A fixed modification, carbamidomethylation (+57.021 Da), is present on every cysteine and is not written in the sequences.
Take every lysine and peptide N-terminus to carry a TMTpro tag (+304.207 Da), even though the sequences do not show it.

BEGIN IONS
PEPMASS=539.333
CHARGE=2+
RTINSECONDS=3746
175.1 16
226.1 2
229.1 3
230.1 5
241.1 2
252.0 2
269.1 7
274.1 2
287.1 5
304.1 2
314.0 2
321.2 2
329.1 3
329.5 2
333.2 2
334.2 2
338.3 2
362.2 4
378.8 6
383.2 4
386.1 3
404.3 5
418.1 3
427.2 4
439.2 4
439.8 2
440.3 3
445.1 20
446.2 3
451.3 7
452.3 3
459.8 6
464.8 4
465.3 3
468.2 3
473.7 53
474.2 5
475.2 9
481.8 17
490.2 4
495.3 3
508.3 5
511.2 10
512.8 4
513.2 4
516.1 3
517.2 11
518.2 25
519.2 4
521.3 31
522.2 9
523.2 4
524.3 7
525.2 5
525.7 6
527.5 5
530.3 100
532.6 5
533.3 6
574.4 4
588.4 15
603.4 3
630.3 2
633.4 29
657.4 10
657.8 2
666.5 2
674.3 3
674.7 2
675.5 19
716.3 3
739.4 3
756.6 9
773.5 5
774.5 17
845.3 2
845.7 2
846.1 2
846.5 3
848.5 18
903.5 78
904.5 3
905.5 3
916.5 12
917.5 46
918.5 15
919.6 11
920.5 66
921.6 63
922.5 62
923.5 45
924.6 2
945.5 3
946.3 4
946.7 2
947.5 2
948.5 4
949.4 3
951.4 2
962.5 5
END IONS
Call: GLLSVER, almost certain, 98%
Share of listed intensity explained: 28%
Bond coverage: 6 of 6
Source protein: Uncharacterized protein (KY5_2258c, A0A291Q6Y4)
Position in protein: 111-117
Fragment matches: 530.3 -> precursor-H2O^2, 903.5 -> b6, 675.5 -> b4, 774.5 -> b5, 175.1 -> y1, 588.4 -> b3, 657.4 -> b4-H2O, 756.6 -> b5-H2O, 475.2 -> b2, 287.1 -> y2-NH3, 362.2 -> b1, 490.2 -> y4, 603.4 -> y5, 904.5 -> b6 iso1, 304.1 -> y2

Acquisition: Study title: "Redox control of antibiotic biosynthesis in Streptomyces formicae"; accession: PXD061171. Source species: Streptomyces formicae. The sample: material: whole-cell biomass; medium: SFM agar; time: 5 days growth. Peptides were generated by digestion with trypsin. Mass spectrometer Orbitrap Eclipse, fragmentation CID. The fragment scans are low resolution (about ±0.5 m/z).